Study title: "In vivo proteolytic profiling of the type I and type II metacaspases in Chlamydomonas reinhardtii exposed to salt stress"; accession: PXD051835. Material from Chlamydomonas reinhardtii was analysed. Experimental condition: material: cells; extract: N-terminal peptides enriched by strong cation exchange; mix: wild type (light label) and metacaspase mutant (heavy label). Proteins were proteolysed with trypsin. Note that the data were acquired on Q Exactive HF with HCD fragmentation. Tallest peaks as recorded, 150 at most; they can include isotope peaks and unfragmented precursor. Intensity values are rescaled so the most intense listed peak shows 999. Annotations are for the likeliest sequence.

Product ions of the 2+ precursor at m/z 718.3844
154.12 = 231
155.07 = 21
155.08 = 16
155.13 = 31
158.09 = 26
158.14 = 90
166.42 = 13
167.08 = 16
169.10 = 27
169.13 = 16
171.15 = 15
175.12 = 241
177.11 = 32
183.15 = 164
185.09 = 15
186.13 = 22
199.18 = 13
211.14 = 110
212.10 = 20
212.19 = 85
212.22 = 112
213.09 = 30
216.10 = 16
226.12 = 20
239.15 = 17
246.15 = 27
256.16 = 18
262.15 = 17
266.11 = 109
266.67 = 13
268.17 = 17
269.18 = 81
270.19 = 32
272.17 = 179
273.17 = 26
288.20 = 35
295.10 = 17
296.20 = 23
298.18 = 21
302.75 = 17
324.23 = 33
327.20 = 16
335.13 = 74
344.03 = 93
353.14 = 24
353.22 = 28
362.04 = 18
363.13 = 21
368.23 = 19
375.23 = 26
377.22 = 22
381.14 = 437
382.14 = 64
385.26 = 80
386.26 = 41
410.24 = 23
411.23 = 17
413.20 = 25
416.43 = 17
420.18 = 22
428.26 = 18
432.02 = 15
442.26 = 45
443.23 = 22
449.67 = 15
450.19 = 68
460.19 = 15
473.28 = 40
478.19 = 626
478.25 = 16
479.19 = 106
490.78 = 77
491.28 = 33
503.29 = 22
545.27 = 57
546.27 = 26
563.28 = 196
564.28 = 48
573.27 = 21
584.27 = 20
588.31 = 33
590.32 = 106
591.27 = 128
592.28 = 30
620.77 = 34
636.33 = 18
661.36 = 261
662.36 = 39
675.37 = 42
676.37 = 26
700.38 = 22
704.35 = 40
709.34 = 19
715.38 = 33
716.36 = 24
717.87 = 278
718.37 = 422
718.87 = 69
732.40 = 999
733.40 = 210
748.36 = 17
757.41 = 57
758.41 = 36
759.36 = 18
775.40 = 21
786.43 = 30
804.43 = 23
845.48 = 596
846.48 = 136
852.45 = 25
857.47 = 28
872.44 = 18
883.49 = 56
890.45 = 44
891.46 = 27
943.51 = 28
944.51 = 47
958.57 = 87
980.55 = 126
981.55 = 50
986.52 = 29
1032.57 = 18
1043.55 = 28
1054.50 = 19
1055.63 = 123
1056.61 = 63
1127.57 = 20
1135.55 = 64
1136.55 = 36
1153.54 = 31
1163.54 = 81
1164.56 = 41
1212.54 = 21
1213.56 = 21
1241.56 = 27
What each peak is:
mz,ion
175.12,y(1)
288.20,y(2)
375.23,y(3)
503.29,y(4)
590.32,y(5)
661.36,y(6)
732.40,y(7)
845.48,y(8)
958.57,y(9)
266.11,b(3)
381.14,b(4)
478.19,b(5)
775.40,b(8)
158.09,y(1)-NH3
715.38,y(7)-NH3
363.13,b(4)-H2O
460.19,b(5)-H2O
573.27,b(6)-H2O
353.14,a(4)
450.19,a(5)
155.08,GP internal
183.15,PL-CO internal
185.09,PD-CO internal
211.14,PL internal
213.09,PD internal
216.10,SQ internal
256.16,IAA internal
324.23,PLI internal
382.14,b(4) isotope
479.19,b(5) isotope
733.40,y(7) isotope
846.48,y(8) isotope
Candidate sequences:
#1 [-17.0265]-QGPDPLIAASQSLR [99%]
Modified residues: cyclisation to pyroglutamate on the N-terminus; Chemical formula: C62H102N18O21; Mass error: +5.3 ppm; Intensity explained: 49%; Source protein: Uncharacterized protein (CHLRE_11g469300v5, A0A2K3D877); Order taken from the database: Q1-P3